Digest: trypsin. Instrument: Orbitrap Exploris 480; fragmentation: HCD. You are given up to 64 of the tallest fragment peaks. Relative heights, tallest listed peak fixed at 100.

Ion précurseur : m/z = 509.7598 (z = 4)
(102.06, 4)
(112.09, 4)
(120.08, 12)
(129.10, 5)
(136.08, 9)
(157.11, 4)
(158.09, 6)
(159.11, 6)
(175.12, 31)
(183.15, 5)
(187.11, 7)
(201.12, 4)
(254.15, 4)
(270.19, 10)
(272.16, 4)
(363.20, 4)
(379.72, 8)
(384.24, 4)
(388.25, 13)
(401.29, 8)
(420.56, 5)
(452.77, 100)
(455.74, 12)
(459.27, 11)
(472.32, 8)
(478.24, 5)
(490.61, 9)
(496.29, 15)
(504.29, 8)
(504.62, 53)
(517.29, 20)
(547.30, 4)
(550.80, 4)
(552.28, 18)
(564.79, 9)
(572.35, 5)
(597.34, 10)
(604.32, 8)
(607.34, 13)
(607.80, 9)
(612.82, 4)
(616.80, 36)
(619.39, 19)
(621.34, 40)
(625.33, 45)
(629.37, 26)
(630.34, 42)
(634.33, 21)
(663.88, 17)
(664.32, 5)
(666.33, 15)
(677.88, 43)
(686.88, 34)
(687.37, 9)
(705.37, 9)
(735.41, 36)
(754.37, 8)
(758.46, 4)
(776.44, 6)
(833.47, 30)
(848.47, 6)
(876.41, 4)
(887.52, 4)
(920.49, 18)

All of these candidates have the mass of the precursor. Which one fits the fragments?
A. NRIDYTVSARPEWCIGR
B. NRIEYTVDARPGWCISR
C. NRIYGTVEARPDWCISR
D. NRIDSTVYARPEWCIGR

C: NRIYGTVEARPDWCISR.

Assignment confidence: 99%
Fragment assignments: y1 (175.12), y4 (478.24), y5 (664.32), y9++ (552.28), y10++ (616.80), y11++ (666.33), b3 (384.24), b4 (547.30), b5 (604.32), b6 (705.37), y1-H2O (157.11), y1-NH3 (158.09), y10-H2O++ (607.80), E immonium (102.06), R-NH3 immonium (112.09), Y immonium (136.08)
Looks chimeric with: RIPEEERFALLR, 3+, precursor 510.29. Ions: b2 (270.19), y3 (401.29), y4 (472.32), y5 (619.39), b5 (625.33), b6 (754.37)